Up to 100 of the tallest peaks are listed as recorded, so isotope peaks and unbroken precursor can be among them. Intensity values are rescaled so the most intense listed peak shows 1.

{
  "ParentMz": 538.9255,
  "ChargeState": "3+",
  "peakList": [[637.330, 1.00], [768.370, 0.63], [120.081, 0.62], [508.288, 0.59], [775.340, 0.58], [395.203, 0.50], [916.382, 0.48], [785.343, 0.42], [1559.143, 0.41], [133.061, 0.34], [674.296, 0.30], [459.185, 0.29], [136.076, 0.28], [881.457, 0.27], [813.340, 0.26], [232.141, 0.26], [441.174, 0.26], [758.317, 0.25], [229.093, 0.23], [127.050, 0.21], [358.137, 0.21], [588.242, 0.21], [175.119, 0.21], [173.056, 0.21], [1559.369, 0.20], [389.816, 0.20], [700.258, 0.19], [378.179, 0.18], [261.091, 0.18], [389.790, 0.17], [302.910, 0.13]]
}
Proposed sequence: (cam)-NGETFQLMELYGR
Conf.: 75%
Measured neutral mass: 1613.755 Da
Fragment ions: immonium F (120.081), immonium Y (136.076), y1 (175.119), b2 (229.093), y2 (232.141), internal ME (261.091), b3 (358.137), y3-NH3 (378.179), y3 (395.203), b4-H2O (441.174), b4 (459.185), y4 (508.288), b5-H2O (588.242), y5 (637.330), y6 (768.370), y7 (881.457)

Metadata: Sample source (organism): Rattus norvegicus. The sample: method: nanoLC-MS/MS, data-dependent acquisition, label-free. For digestion, trypsin was used.